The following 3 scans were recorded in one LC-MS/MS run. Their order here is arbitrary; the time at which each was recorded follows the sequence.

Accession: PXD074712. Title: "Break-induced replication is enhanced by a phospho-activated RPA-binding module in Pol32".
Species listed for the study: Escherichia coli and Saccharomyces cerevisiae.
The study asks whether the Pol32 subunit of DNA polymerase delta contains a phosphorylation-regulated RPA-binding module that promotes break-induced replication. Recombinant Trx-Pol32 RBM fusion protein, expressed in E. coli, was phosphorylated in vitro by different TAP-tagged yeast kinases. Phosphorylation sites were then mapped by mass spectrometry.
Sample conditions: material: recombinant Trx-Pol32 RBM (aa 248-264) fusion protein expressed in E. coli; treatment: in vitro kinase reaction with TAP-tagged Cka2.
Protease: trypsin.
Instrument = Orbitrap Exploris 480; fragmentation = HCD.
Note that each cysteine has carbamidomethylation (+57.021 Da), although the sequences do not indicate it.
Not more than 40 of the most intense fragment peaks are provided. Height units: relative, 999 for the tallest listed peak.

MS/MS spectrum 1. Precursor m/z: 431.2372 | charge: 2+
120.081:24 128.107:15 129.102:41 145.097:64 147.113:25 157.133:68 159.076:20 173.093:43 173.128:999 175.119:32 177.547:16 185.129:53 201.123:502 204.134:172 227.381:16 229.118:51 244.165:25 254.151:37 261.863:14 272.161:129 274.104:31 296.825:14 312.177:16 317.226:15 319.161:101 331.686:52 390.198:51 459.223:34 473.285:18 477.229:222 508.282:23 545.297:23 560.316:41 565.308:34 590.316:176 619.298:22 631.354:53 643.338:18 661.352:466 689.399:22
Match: SLALSADGK, high
Matched peaks: 147.113 is y1 | 204.134 is y2 | 319.161 is y3 | 390.198 is y4 | 477.229 is y5 | 590.316 is y6 | 661.352 is y7 | 201.123 is b2 | 272.161 is b3 | 129.102 is y1-H2O | 459.223 is y5-H2O | 643.338 is y7-H2O | 254.151 is b3-H2O | 173.128 is a2 | 244.165 is a3 | 157.133 is internal LA-CO | 159.076 is internal SA | 185.129 is internal LA | 274.104 is internal SAD
Retention time: 21.5 min

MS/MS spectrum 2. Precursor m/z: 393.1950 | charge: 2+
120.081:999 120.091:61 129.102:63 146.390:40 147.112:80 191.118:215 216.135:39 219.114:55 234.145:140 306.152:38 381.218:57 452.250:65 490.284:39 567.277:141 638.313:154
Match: FADAFSK, high
Matched peaks: 147.112 is y1 | 234.145 is y2 | 381.218 is y3 | 452.250 is y4 | 567.277 is y5 | 638.313 is y6 | 219.114 is b2 | 129.102 is y1-H2O | 216.135 is y2-H2O | 191.118 is a2 | 120.081 is F immonium
Retention time: 23.6 min

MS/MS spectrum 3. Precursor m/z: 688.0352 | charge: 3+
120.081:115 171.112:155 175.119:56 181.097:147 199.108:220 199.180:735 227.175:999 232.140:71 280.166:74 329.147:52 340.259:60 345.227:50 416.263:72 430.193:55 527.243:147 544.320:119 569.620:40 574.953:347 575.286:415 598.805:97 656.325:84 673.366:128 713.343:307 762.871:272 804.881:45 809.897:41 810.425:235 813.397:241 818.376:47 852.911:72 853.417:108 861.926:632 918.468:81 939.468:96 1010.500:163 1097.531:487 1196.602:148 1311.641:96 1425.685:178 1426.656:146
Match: ILIPTVNDVSAEHEQALGR, high
Matched peaks: 175.119 is y1 | 232.140 is y2 | 345.227 is y3 | 416.263 is y4 | 544.320 is y5 | 673.366 is y6 | 810.425 is y7 | 939.468 is y8 | 1010.500 is y9 | 1097.531 is y10 | 1196.602 is y11 | 598.805 is y11++ | 1311.641 is y12 | 656.325 is y12++ | 1425.685 is y13 | 713.343 is y13++ | 762.871 is y14++ | 813.397 is y15++ | 861.926 is y16++ | 574.953 is y16+++ | 918.468 is y17++ | 227.175 is b2 | 340.259 is b3 | 804.881 is y15-NH3++ | 852.911 is y16-H2O++ | 853.417 is y16-NH3++ | 199.180 is a2 | 171.112 is internal LG | 181.097 is internal PT-H2O | 199.108 is internal PT | 329.147 is internal VND | 430.193 is internal TVND | 527.243 is internal PTVND | 575.286 is y16+++ M+1
Retention time: 38.0 min